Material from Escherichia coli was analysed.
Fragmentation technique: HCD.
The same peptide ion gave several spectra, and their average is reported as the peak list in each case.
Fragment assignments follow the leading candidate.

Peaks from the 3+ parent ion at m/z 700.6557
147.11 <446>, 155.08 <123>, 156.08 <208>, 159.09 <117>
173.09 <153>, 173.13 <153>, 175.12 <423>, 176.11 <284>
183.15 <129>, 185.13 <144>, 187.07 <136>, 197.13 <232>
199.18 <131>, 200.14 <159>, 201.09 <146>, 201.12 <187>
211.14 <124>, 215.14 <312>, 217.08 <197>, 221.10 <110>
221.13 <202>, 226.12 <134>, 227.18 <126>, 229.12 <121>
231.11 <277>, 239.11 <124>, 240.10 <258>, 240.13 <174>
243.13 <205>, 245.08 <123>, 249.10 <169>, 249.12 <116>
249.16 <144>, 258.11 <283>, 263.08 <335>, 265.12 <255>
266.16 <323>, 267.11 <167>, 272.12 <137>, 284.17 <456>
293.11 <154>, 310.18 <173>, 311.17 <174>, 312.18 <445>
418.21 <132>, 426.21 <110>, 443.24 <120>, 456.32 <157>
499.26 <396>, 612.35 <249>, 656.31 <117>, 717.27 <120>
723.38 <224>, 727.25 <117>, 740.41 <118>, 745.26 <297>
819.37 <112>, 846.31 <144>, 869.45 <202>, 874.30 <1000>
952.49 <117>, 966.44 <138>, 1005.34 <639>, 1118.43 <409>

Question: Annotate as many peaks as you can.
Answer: 147.11 [y1]; 263.08 [a2]; 266.16 [y2-H2O]; 284.17 [y2]; 499.26 [y4]; 612.35 [y5]; 717.27 [a6]; 723.38 [y6-NH3]; 727.25 [b6-H2O]; 740.41 [y6]; 745.26 [b6]; 846.31 [a7]; 869.45 [y7]; 874.30 [b7]; 1005.34 [b8]; 1118.43 [b9]

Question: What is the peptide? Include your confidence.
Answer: C[Pyro-carbamidomethyl]FESTHEMLLEQLSQHK (99%)